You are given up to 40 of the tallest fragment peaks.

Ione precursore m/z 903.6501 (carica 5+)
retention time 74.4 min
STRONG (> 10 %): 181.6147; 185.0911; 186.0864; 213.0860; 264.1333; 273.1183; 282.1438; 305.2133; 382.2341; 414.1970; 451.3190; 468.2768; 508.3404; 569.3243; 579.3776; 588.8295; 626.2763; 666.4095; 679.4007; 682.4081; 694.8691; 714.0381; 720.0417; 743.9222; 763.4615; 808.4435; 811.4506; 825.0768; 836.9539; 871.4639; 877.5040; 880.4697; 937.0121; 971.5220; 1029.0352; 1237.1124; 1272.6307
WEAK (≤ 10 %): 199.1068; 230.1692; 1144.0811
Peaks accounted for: [(451.32, "y1"), (508.34, "y2"), (579.38, "y3"), (666.41, "y4"), (763.46, "y5"), (382.23, "y5^2"), (877.50, "y6"), (588.83, "y9^2"), (694.87, "y11^2"), (468.28, "b1"), (569.32, "b2"), (682.41, "b3"), (811.45, "b4"), (679.40, "b6^2"), (743.92, "b7^2"), (808.44, "b8^2"), (836.95, "b9^2"), (871.46, "b10-H3PO4^2"), (971.52, "b12-H3PO4^2"), (1029.04, "b13-H3PO4^2"), (1144.08, "b15-H3PO4^2"), (1237.11, "b17-H3PO4^2"), (1272.63, "b18-H3PO4^2"), (185.09, "int(PS)"), (186.09, "int(GQ)"), (199.11, "int(PT)"), (213.09, "int(PD)"), (273.12, "int(SGQ)"), (414.20, "int(PTTN)"), (626.28, "int(PDPTTN)"), (305.21, "intact tag")]
What it could be:
* (tmtpro)-YTLENK(tmtpro)EEGS(ph)LSDTEADAVSGQLPDPTTNPSAGK(tmtpro) (prob. 0.75)
* (tmtpro)-YTLENK(tmtpro)EEGSLS(ph)DTEADAVSGQLPDPTTNPSAGK(tmtpro) (prob. 0.20)
Too few site-determining ions to place the modification firmly.
Taxon: Homo sapiens

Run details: The sample analysed here came from Homo sapiens. Sample details: strain: RPE1; material: cells; tmt mix: wild type and Cdh1 mutant, barasertib and untreated. Cleavage enzyme: trypsin. Tandem mass spectra were obtained on Orbitrap Eclipse by means of HCD fragmentation.